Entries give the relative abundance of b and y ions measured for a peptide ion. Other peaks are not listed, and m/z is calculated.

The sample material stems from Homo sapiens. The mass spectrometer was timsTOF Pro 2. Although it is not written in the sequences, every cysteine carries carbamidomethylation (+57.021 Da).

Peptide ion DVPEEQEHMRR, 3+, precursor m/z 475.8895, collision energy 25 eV
331.22 21 y2
364.68 12 y5^2
428.71 23 y6^2
493.24 48 y7^2
557.76 37 y8^2
599.32 9 y4
606.28 100 y9^2
1114.51 7 y8

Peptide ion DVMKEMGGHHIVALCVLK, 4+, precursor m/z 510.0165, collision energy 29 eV
493.22 11 b9^2
519.30 20 y4
561.74 35 b10^2
618.29 20 b11^2
632.38 49 y5
667.82 100 b12^2
703.34 38 b13^2
802.49 8 y7
915.57 39 y8
1052.63 19 y9
1122.48 9 b10

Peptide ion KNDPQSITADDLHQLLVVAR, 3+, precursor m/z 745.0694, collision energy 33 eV
345.22 40 y3
358.17 89 b3
468.29 41 y8^2
524.83 100 y9^2
557.38 24 y5
582.35 50 y10^2
718.34 23 b13^2
782.37 36 b14^2
782.45 9 y14^2
798.52 10 y7
895.46 43 b16^2
935.58 30 y8
938.52 44 y17^2
1053.05 19 y19^2
1298.62 10 b12

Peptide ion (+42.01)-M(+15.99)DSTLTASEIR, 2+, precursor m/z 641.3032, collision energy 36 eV
288.20 42 y2
305.08 59 b2
392.11 26 b3
417.25 70 y3
493.16 26 b4
504.28 77 y4
575.31 64 y5
676.36 100 y6
707.29 25 b6
789.45 60 y7
890.49 12 y8
977.53 29 y9
1092.55 77 y10

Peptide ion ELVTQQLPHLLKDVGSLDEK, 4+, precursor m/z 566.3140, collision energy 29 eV
243.13 93 b2
276.16 45 y2
342.20 67 b3
391.18 26 y3
443.25 11 b4
591.30 12 y5
608.84 100 y11^2
648.32 38 y6
677.37 12 y12^2
725.90 92 y13^2
747.39 40 y7
782.44 71 y14^2
846.47 16 y15^2
862.42 12 y8
990.51 94 y9
1103.59 31 y10

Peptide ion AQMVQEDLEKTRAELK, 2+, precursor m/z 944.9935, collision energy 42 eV
331.14 44 b3
389.24 78 y3
558.27 90 b5
616.38 52 y5
845.52 100 y7
915.42 96 b8
1044.47 24 b9
1273.61 20 b11
1459.78 22 y12

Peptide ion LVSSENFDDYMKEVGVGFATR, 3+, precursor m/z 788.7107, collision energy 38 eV
276.17 11 y2
300.19 49 b3
347.20 14 y3
387.22 4 b4
494.27 22 y4
516.27 16 b5
532.30 13 y10^2
551.29 58 y5
597.82 48 y11^2
630.31 15 b6
650.36 18 y6
679.35 23 y12^2
707.38 100 y7
715.32 8 b12^2
736.86 24 y13^2
794.38 4 y14^2
806.45 33 y8
867.91 17 y15^2
892.40 21 b8
924.93 22 y16^2
935.49 24 y9
989.45 39 y17^2
1007.43 14 b9
1032.97 20 y18^2
1063.59 15 y10
1076.49 78 y19^2
1126.02 4 y20^2
1194.63 22 y11
1357.69 24 y12
1472.72 4 y13
1587.75 16 y14

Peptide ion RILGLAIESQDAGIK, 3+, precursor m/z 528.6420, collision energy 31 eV
388.26 50 y4
440.30 11 b4
477.29 20 b9^2
503.28 10 y5
553.38 31 b5
624.42 100 b6
631.34 46 y6
718.37 59 y7
847.42 30 y8

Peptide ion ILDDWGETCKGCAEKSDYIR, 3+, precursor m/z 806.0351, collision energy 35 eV
342.20 11 b3
451.27 52 y3
457.23 40 b4
599.78 46 y10^2
643.31 26 b5
700.33 11 b6
743.84 66 y12^2
781.42 74 y6
794.37 27 y13^2
858.89 32 y14^2
887.40 100 y15^2
910.46 12 y7
980.44 48 y16^2
1037.95 30 y17^2
1095.46 65 y18^2
1141.53 11 y9
1152.01 24 y19^2

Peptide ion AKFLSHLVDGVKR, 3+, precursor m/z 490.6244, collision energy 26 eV
287.67 33 y5^2
303.21 35 y2
459.30 50 y4
462.27 100 y8^2
505.79 11 y9^2
562.33 19 y10^2
574.33 28 y5
635.87 42 y11^2
673.40 35 y6
786.48 14 y7
797.47 5 b7